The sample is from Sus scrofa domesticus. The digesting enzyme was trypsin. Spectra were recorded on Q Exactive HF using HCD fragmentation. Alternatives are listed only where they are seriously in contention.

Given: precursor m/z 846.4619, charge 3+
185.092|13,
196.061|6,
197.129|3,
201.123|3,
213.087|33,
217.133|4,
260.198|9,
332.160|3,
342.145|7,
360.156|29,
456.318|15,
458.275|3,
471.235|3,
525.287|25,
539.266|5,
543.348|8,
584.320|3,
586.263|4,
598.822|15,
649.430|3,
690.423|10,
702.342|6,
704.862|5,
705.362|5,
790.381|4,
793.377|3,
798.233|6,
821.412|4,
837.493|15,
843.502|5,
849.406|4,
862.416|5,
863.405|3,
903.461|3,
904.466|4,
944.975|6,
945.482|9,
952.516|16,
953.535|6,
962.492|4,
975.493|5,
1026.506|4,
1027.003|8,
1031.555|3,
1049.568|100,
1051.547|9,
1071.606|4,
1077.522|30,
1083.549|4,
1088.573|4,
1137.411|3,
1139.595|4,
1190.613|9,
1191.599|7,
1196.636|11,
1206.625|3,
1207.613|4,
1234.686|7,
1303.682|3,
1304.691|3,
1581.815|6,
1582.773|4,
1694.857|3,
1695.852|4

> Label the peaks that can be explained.
260.198,y2
649.430,y5
843.502,y6
1071.606,y8
1234.686,y9
201.123,b2
458.275,b4
702.342,b6
849.406,b7
962.492,b8
1077.522,b9
539.266,b9++
1190.613,b10
1303.682,b11
1694.857,b14
944.975,b15++
1026.506,b16++
1139.595,b18++
1031.555,y16-H2O++
945.482,b8-NH3
821.412,a7
471.235,int. IH[Carbamidomethyl]Y
584.320,int. IH[Carbamidomethyl]YI
586.263,int. YDIH[Carbamidomethyl]
1027.003,b16++ isotope
1304.691,b11 isotope
1695.852,b14 isotope

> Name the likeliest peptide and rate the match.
{"TVTREDFLDILYDIH[Carbamidomethyl]YILIK": "90%"}

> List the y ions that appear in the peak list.
y2, y5, y6, y8 and y9.

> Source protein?
Laminin subunit alpha-2 (A0A8D1AS40), residues 1434 to 1453; the same sequence is also encoded elsewhere (other genes: 34).

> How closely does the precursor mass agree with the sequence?
Calculation gives m/z 846.4599, hence an error of +2.4 ppm.

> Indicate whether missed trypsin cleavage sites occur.
The enzyme failed to cut after R4, giving a count of 1.